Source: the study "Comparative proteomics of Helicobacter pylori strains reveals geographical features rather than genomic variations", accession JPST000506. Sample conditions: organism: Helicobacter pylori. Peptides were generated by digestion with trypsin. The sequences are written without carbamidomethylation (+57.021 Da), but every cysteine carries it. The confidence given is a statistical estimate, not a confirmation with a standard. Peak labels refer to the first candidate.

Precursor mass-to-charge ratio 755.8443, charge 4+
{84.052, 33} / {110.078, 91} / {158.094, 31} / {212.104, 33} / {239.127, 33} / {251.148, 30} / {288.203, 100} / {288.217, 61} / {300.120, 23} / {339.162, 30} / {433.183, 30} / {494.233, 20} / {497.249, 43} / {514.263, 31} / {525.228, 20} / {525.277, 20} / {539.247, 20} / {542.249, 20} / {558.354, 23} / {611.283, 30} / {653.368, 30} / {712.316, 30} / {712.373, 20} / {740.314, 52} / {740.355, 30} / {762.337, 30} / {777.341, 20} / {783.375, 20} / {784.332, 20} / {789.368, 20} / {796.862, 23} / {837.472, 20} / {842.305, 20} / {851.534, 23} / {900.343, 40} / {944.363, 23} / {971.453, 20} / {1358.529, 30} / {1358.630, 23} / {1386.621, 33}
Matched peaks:
ion	m/z
y2	288.203
y5	653.368
b4	497.249
b5	611.283
b6	740.314
b7	900.343
b11	1386.621
b12^2	762.337
y1-NH3	158.094
y12-H2O^2	740.355
b22-NH3^2	1358.529
int. NCLH	525.228
ID: RNPENECVNCLHCVQVCPTHIDIR (confidence 0.90)
PTMs: only the fixed ones; Theoretical neutral mass: 3019.3633 Da; Explained intensity: 38%; Backbone bonds with an ion: 8 of 23; Measured neutral mass: 3019.348 Da